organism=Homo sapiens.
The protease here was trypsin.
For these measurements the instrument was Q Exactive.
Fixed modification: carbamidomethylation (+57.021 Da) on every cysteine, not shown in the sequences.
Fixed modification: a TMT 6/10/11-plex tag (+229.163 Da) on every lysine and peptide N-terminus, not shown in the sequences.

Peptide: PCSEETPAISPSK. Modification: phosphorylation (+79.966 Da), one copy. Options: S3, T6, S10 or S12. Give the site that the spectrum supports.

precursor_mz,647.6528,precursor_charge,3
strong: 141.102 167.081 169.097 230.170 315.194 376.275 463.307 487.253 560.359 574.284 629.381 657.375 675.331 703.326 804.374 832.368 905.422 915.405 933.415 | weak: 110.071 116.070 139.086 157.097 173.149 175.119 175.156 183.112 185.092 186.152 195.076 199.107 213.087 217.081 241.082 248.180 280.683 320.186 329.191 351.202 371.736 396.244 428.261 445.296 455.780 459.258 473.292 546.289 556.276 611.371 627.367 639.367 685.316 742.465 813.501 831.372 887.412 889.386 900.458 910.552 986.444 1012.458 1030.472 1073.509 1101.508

Site = S10; peptide = PCSEETPAIS[Phospho]PSK. A modification at S10 accounts for y3^2 at 280.683, y2 at 463.307 and y3 at 560.359, whereas one at S12 does not. Agreement with b6 at 933.415, b7 at 1030.472 and b8 at 1101.508 is found for S10 but not for T6. Take b4 at 703.326, b5 at 832.368 and b6 at 933.415: this evidence fits S10 and not S3.

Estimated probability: 99%
Peak labels: {"376.28": "y1", "463.31": "y2", "560.36": "y3", "280.68": "y3^2", "487.25": "b2", "574.28": "b3", "703.33": "b4", "832.37": "b5", "933.42": "b6", "1030.47": "b7", "1101.51": "b8", "445.30": "y2-H2O", "629.38": "y4-H3PO4", "315.19": "y4-H3PO4^2", "742.47": "y5-H3PO4", "371.74": "y5-H3PO4^2", "813.50": "y6-H3PO4", "910.55": "y7-H3PO4", "455.78": "y7-H3PO4^2", "675.33": "y10-H2O^2", "556.28": "b3-H2O", "685.32": "b4-H2O", "915.41": "b6-H2O", "1012.46": "b7-H2O", "459.26": "a2", "546.29": "a3", "804.37": "a5", "905.42": "a6", "1073.51": "a8", "141.10": "int PA-CO", "157.10": "int PS-CO", "167.08": "int PS-H2O", "169.10": "int PA", "185.09": "int PS", "199.11": "int TP", "217.08": "int SE", "230.17": "tag ion"}